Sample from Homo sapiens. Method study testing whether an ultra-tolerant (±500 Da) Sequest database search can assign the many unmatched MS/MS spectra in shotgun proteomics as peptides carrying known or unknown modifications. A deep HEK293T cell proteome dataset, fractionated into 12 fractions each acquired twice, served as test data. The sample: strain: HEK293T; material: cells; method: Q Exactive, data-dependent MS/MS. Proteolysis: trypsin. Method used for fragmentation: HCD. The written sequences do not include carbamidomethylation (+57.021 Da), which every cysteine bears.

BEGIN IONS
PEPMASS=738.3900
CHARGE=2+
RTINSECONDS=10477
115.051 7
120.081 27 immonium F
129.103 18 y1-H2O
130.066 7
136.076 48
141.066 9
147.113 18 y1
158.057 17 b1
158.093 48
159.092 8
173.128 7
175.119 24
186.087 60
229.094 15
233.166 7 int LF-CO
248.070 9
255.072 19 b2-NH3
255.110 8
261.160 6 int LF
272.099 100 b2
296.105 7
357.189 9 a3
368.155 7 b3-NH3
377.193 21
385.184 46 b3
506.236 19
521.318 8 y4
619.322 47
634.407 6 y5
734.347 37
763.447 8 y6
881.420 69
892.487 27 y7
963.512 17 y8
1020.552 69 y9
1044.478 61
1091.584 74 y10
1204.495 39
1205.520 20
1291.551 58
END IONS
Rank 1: [+43.0058]-NNLAGAEELFARK
Match confidence: high
Chemical formula: C63H102N20O21; Theoretical neutral mass: 1474.7528 Da; Precursor error: +8.5 ppm; Matched intensity: 43%; Bond coverage: 10 of 12; Source protein: Clathrin heavy chain 1 (CLTC, Q00610); Residues: 355-367; Neutral mass: 1474.765 Da